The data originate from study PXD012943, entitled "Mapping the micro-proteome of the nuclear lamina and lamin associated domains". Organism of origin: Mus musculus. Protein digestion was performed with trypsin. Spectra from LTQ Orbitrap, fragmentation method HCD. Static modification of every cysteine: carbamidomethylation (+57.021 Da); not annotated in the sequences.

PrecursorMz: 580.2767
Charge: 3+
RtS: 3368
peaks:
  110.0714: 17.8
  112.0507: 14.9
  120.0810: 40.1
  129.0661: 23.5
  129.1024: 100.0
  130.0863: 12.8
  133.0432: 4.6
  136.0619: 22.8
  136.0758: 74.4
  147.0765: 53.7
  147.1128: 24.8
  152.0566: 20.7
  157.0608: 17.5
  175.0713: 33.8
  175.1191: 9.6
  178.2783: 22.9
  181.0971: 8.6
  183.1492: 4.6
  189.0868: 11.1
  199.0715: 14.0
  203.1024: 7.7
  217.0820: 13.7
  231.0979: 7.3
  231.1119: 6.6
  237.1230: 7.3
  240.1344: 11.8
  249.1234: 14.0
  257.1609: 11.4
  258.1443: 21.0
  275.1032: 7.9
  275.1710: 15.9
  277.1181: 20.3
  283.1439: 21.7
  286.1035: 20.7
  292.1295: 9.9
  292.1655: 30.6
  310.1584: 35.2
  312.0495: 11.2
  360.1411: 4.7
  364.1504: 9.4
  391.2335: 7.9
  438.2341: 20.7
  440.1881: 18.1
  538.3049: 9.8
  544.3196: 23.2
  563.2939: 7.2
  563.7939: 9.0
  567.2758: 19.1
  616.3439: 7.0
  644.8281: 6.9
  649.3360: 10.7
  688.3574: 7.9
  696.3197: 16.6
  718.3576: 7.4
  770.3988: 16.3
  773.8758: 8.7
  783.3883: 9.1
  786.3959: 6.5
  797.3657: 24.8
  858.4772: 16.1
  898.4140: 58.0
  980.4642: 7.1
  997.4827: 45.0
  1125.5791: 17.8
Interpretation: SSEFYKVTTEEYQK
Reliability: 0.99
Modifications: none
Formula: C78H115N17O28
Monoisotopic mass: 1737.8097 Da
Share of listed intensity explained: 69%
Cleavages seen: 12 of 13
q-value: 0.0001
Source protein: MICOS complex subunit Mic19 (Chchd3, Q9CRB9)
Taxon: Mus musculus
Precursor neutral mass: 1737.808 Da
Stretches of unproven order: none
Ion assignments: 120.08 = imm(F), 129.10 = y1-H2O, 130.09 = y1-NH3, 136.08 = imm(Y), 147.08 = a2, 147.11 = y1, 157.06 = b2-H2O, 175.07 = b2, 189.09 = internal-SE-CO, 199.07 = internal-SE-H2O, 203.10 = internal-TT, 217.08 = internal-SE, 231.10 = internal-TE, 249.12 = internal-EF-CO, 257.16 = y2-H2O, 258.14 = y2-NH3, 275.17 = y2, 277.12 = internal-EF, 286.10 = b3-H2O, 292.13 = internal-YQ, 292.17 = internal-YK, 360.14 = internal-TEE, 364.15 = internal-SEF, 391.23 = internal-YKV, 438.23 = y3, 538.30 = internal-FYKV, 563.29 = y9(2+), 563.79 = y9(2+) isotope, 567.28 = y4, 644.83 = y10(2+), 696.32 = y5, 718.36 = y11(2+), 773.88 = y12-H2O(2+), 797.37 = y6, 898.41 = y7, 980.46 = y8-NH3, 997.48 = y8, 1125.58 = y9